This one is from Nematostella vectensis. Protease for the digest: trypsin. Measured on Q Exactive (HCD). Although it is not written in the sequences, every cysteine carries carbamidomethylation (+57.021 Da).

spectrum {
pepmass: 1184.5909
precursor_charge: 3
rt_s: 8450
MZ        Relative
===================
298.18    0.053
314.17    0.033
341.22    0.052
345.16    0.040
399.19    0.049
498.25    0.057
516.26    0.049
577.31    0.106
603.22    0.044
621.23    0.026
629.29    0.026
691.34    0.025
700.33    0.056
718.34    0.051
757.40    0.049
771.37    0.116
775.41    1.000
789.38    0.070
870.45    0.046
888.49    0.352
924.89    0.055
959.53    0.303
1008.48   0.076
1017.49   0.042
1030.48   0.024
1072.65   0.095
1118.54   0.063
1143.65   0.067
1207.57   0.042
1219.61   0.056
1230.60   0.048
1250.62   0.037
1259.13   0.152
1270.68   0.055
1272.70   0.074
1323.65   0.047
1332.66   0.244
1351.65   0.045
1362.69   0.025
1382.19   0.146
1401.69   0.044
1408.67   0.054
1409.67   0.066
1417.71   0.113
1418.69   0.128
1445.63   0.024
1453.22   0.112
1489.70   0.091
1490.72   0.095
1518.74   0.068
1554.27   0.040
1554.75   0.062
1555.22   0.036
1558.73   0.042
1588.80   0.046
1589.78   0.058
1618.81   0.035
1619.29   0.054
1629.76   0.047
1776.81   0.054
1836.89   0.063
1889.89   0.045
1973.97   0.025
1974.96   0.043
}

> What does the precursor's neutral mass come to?
Taking the proton mass 1.00728 off the m/z and then multiplying by 3 gives 3550.751 Da.

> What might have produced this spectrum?
TTIEAMAAVFGGTQSLHTNSFDEALALPTPFSAR
Match probability: 99%

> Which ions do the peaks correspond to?
298.18 = b(3)-H2O, 314.17 = internal IEA, 345.16 = internal AMAA, 498.25 = b(5)-H2O, 516.26 = b(5), 577.31 = y(5), 629.29 = b(6)-H2O, 700.33 = b(7)-H2O, 718.34 = b(7), 757.40 = y(7)-H2O, 771.37 = b(8)-H2O, 775.41 = y(7), 789.38 = b(8), 870.45 = b(9)-H2O, 888.49 = y(8), 959.53 = y(9), 1017.49 = b(10)-H2O, 1143.65 = y(11), 1230.60 = y(23)++, 1250.62 = b(13), 1259.13 = y(24)++, 1272.70 = y(12), 1323.65 = b(26)-H2O++, 1332.66 = b(26)++, 1382.19 = y(26)++, 1417.71 = y(27)++, 1453.22 = y(28)++, 1518.74 = y(29)++, 1554.27 = y(30)++, 1618.81 = y(31)++, 1836.89 = y(17), 1973.97 = y(18), 1974.96 = y(18) 13C

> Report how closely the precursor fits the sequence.
We calculate m/z 1184.5874, so the error is +3.0 ppm.

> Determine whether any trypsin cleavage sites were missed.
There are none.

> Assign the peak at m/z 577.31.
The ion observed at m/z 577.31 is y(5). It represents the last 5 residues (PFSAR), charge 1+.

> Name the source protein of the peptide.
methylmalonyl-CoA mutase (NEMVEDRAFT_v1g238314, A7RHJ6), residues 417 to 450.